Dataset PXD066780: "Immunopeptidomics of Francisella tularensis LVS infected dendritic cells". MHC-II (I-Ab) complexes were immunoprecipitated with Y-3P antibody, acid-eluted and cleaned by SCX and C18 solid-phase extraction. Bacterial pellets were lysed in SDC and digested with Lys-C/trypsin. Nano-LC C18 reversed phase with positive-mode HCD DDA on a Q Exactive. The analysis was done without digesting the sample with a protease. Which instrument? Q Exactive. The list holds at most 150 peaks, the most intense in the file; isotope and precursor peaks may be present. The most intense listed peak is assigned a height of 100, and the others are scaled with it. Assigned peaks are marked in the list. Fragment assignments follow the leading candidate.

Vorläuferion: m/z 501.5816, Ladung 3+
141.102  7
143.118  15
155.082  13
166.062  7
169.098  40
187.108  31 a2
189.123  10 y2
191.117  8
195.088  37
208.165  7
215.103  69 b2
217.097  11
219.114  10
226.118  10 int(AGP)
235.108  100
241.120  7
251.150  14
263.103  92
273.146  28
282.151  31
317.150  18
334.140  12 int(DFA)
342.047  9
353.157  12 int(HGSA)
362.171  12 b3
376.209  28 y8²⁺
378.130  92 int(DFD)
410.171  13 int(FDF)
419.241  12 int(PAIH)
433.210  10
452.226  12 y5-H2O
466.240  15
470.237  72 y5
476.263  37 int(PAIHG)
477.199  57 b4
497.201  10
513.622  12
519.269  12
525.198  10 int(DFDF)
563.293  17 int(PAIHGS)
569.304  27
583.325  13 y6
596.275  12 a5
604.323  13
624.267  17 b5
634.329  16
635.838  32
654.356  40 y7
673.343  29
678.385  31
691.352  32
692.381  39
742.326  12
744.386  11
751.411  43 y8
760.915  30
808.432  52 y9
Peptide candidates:
* VDFDFAGPAIHGSAV 99%
Modified residues: none | Elemental formula: C69H99N17O21 | Precursor error: +1.9 ppm | Species: Mus musculus | Neutral mass: 1501.723 Da | Order not shown by the fragments: V1-D2, H11-S13, A14-V15